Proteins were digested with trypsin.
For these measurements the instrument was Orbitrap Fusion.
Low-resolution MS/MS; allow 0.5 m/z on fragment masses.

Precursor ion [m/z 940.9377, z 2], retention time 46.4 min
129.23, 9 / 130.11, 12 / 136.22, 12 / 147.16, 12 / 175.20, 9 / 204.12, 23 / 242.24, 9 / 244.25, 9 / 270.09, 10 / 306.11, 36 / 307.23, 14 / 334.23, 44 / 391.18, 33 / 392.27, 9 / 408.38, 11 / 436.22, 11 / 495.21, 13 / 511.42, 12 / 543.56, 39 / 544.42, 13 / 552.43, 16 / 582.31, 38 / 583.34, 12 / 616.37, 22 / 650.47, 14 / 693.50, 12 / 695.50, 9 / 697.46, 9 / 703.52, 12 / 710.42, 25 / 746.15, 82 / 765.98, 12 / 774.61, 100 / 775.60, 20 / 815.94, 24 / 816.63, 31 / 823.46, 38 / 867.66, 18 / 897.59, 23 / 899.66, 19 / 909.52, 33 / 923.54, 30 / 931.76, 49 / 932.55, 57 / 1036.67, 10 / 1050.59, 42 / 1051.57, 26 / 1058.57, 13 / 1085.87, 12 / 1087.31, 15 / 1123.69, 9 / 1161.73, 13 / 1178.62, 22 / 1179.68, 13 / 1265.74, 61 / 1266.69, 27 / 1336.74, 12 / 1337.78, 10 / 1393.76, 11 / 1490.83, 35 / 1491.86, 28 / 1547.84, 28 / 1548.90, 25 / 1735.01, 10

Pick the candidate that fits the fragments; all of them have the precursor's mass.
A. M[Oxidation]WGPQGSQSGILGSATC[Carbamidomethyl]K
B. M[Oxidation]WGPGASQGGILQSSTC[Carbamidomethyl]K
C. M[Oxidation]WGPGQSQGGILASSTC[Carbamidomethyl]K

B fits best. Count of matched b and y ions: 15 for A, 24 for B and 17 for C.

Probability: 99%
Ions assigned: [(129.23, "y1-H2O"), (130.11, "y1-NH3"), (147.16, "y1"), (306.11, "a2"), (307.23, "y2"), (334.23, "b2"), (391.18, "b3"), (392.27, "b3 iso1"), (408.38, "y3"), (495.21, "y4"), (582.31, "y5"), (583.34, "y5 iso1"), (616.37, "b6"), (697.46, "y14^2"), (703.52, "b7"), (710.42, "y6"), (746.15, "y15^2"), (774.61, "y16^2"), (823.46, "y7"), (867.66, "y17^2"), (931.76, "p-H2O^2"), (1050.59, "y10"), (1051.57, "y10 iso1"), (1058.57, "b11"), (1161.73, "y11-NH3"), (1178.62, "y11"), (1179.68, "y11 iso1"), (1265.74, "y12"), (1266.69, "y12 iso1"), (1336.74, "y13"), (1337.78, "y13 iso1"), (1393.76, "y14"), (1490.83, "y15"), (1491.86, "y15 iso1"), (1547.84, "y16"), (1548.90, "y16 iso1")]